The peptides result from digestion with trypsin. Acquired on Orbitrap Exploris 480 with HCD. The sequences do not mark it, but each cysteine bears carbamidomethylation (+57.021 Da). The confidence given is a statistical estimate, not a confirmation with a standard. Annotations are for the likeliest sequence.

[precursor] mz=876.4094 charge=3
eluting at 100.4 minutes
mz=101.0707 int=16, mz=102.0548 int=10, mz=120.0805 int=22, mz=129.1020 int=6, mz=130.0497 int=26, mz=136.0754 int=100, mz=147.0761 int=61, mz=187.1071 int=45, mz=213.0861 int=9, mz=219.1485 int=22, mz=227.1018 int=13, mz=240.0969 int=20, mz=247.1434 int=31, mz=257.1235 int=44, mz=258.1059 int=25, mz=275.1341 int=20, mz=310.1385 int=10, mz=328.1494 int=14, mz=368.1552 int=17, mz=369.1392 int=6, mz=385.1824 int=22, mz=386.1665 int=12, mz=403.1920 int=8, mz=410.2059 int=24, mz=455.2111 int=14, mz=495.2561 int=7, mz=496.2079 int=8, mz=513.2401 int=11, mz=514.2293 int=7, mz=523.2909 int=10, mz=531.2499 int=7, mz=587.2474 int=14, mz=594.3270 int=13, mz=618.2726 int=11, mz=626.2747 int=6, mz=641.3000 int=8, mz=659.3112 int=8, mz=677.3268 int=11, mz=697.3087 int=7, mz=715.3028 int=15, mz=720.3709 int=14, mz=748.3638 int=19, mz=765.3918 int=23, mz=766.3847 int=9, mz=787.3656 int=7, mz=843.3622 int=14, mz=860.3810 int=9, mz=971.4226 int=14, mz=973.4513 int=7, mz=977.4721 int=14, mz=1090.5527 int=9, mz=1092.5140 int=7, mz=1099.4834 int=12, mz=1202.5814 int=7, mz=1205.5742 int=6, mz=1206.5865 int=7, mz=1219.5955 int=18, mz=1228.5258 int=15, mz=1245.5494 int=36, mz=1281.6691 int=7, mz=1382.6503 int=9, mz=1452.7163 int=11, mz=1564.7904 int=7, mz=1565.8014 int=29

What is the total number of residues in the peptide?
It contains 22 residues.

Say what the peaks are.
147.0761 y1, 275.1341 y2, 403.1920 y3, 531.2499 y4, 659.3112 y5, 787.3656 y6, 1245.5494 y10, 247.1434 b2, 410.2059 b3, 523.2909 b4, 594.3270 b5, 765.3918 b7, 977.4721 b9, 1090.5527 b10, 1219.5955 b11, 1382.6503 b12, 130.0497 y1-17, 257.1235 y2-18, 258.1059 y2-17, 385.1824 y3-18, 386.1665 y3-17, 513.2401 y4-18, 514.2293 y4-17, 1228.5258 y10-17, 748.3638 b7-17, 219.1485 a2, 213.0861 internal PD, 227.1018 internal PE, 310.1385 internal PET-18, 328.1494 internal PET, 455.2111 internal PDIE, 495.2561 internal FYLA, 587.2474 internal PETMQ, 618.2726 internal PDIEY, 715.3028 internal PETMQQ, 101.0707 imm Q, 102.0548 imm E, 120.0805 imm F, 136.0754 imm Y

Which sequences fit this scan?
VFYLAGNPDIEYPETMQQQQQQ
ID confidence: 0.99

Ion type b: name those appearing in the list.
b2, b3, b4, b5, b7, b9, b10, b11 and b12.

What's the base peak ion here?
mz=136.0754; ion=imm Y; description=the immonium ion of tyrosine